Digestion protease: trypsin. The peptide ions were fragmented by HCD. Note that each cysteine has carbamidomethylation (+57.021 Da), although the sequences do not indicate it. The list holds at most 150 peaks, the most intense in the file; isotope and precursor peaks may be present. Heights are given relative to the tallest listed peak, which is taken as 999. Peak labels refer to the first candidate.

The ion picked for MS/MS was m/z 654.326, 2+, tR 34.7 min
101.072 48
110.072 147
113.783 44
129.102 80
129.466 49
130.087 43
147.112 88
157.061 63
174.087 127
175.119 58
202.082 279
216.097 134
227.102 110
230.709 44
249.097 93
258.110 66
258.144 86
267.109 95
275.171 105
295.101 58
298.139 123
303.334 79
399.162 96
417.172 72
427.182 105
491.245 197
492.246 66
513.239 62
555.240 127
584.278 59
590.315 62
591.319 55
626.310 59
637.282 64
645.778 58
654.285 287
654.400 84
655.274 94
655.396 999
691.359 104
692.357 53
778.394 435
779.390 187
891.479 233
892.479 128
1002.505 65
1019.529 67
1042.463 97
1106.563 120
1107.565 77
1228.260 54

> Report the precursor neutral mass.
Neutral mass = 2 × (m/z − 1.00728) = 1306.637 Da.

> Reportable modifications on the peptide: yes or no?
The answer is no.

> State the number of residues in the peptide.
The peptide has 12 residues.

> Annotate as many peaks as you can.
imm(Q) 101.072; y1-H2O+ 129.102; y1-NH3+ 130.087; y1+ 147.112; a2+ 174.087; b2+ 202.082; internal-SQ 216.097; internal-EQ 258.110; y2-NH3+ 258.144; y2+ 275.171; b4-H2O+ 399.162; b4+ 417.172; y4+ 491.245; y4+ isotope 492.246; y5+ 590.315; y6+ 691.359; y6+ isotope 692.357; y7+ 778.394; y8+ 891.479; y8+ isotope 892.479; y9-NH3+ 1002.505; y9+ 1019.529; y10+ 1106.563; y10+ isotope 1107.565

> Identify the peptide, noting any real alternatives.
NSSQISTVSEQK
Reliability: very strong